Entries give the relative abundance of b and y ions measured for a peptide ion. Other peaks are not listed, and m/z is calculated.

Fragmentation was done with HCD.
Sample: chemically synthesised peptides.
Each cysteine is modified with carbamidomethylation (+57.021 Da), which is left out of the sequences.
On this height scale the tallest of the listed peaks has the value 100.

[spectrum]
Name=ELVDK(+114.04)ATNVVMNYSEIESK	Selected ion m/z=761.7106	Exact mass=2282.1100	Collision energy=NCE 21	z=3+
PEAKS
  (147.113 6) = y1
  (234.145 12) = y2
  (243.134 18) = b2
  (342.202 7) = b3
  (363.187 9) = y3
  (457.229 5) = b4
  (493.251 7) = b8^2
  (542.785 28) = b9^2
  (550.750 20) = y9^2
  (592.320 24) = b10^2
  (600.284 14) = y10^2
  (605.314 9) = y5
  (657.840 5) = b11^2
  (692.346 39) = y6
  (699.367 4) = b5
  (714.861 6) = b12^2
  (792.882 6) = y14^2
  (796.393 12) = b13^2
  (855.409 27) = y7
  (871.452 9) = b7
  (969.452 69) = y8
  (971.465 31) = y16^2
  (985.495 18) = b8
  (1020.999 44) = y17^2
  (1084.563 26) = b9
  (1100.493 100) = y9
  (1183.632 22) = b10
  (1199.561 34) = y10

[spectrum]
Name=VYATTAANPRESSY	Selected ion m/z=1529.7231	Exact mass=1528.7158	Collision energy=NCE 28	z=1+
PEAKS
  (607.309 7) = b6
  (678.346 9) = b7
  (738.342 100) = y6
  (792.389 30) = b8
  (852.385 16) = y7
  (923.422 12) = y8
  (994.459 22) = y9
  (1045.542 35) = b10
  (1095.506 10) = y10
  (1174.585 34) = b11
  (1261.617 12) = b12
  (1267.591 6) = y12
  (1348.649 22) = b13

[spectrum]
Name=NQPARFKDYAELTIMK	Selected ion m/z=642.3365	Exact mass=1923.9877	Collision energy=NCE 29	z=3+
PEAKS
  (147.113 5) = y1
  (243.109 19) = b2
  (278.153 6) = y2
  (391.237 1) = y3
  (479.249 2) = b8^2
  (492.285 2) = y4
  (605.369 3) = y5
  (734.412 5) = y6
  (767.886 1) = b13^2
  (793.424 2) = y13^2
  (805.449 5) = y7
  (824.428 1) = b14^2
  (841.950 83) = y14^2
  (842.463 100) = b7
  (968.512 4) = y8
  (1083.539 3) = y9

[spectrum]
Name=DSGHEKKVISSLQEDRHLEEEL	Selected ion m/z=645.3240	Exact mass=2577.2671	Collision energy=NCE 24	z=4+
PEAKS
  (132.102 38) = y1
  (391.693 25) = b7^2
  (441.227 25) = b8^2
  (497.769 25) = b9^2
  (649.661 25) = b17^3
  (687.355 25) = b18^3
  (730.370 50) = b19^3
  (773.384 75) = b20^3
  (792.879 25) = y13^2
  (816.398 100) = b21^3
  (849.421 25) = y14^2

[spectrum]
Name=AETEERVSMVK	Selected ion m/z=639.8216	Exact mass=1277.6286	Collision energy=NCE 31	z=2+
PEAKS
  (147.113 67) = y1
  (201.087 36) = b2
  (246.181 31) = y2
  (302.135 7) = b3
  (377.222 7) = y3
  (408.198 2) = b7^2
  (424.737 8) = y7^2
  (451.714 12) = b8^2
  (464.254 8) = y4
  (489.258 2) = y8^2
  (517.235 1) = b9^2
  (539.782 49) = y9^2
  (604.303 20) = y10^2
  (716.321 7) = b6
  (719.423 8) = y6
  (815.389 7) = b7
  (848.466 16) = y7
  (902.421 33) = b8
  (977.508 15) = y8
  (1033.462 100) = b9
  (1078.556 37) = y9
  (1132.530 69) = b10